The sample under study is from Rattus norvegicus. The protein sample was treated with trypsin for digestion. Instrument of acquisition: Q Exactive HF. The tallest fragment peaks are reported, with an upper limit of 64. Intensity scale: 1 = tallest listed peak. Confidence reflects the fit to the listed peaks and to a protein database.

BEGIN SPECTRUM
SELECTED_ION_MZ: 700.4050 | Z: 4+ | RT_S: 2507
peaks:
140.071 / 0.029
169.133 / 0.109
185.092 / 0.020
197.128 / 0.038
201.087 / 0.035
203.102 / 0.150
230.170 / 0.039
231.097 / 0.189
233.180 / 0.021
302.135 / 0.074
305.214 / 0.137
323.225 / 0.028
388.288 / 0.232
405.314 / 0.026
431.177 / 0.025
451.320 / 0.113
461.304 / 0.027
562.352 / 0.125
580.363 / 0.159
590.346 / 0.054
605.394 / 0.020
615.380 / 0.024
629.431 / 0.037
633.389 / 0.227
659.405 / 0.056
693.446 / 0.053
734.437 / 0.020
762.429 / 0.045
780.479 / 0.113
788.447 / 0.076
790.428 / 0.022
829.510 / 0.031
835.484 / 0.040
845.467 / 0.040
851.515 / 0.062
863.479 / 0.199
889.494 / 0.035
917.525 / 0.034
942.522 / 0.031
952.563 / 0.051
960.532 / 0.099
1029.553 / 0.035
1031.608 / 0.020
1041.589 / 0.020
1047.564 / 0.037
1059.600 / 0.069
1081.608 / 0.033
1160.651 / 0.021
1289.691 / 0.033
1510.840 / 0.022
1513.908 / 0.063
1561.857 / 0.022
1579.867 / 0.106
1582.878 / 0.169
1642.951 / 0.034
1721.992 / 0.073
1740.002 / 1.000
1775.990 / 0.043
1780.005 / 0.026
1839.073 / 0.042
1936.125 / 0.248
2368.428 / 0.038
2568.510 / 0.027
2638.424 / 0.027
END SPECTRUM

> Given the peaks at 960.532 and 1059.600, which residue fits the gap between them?
The spacing comes out at 99.068. That corresponds to valine (V), residue mass 99.068.

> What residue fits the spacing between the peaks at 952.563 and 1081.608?
Spacing 129.045 -> glutamate (E), residue mass 129.043.

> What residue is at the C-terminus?
Lysine, i.e. K.

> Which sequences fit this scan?
* TEAEK(+304.21)PVPEK(+304.21)ETASIEK(+304.21), probability 99%

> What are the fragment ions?
internal-PV-28 (169.133); internal-PV (197.128); internal-EA (201.087); a2 (203.102); b2 (231.097); b3 (302.135); cleaved tag (305.214); b4 (431.177); y1 (451.320); y2-18 (562.352); y2 (580.363); internal-AEK(+304.21)-18 (615.380); internal-K(+304.21)PV (629.431); internal-AEK(+304.21) (633.389); internal-EK(+304.21)P (659.405); y3 (693.446); internal-K(+304.21)ETA (734.437); internal-EAEK(+304.21) (762.429); y4 (780.479); internal-PEK(+304.21)E (788.447); a5 (835.484); b5-18 (845.467); y5 (851.515); b5 (863.479); internal-PEK(+304.21)ET (889.494); b6-18 (942.522); y6 (952.563); b6 (960.532); a7 (1031.608); b7-18 (1041.589); b7 (1059.600); y7 (1081.608); y8 (1513.908); y9 (1642.951); y10-18 (1721.992); y10 (1740.002); y11 (1839.073); y12 (1936.125); y13 (2368.428); y15 (2568.510)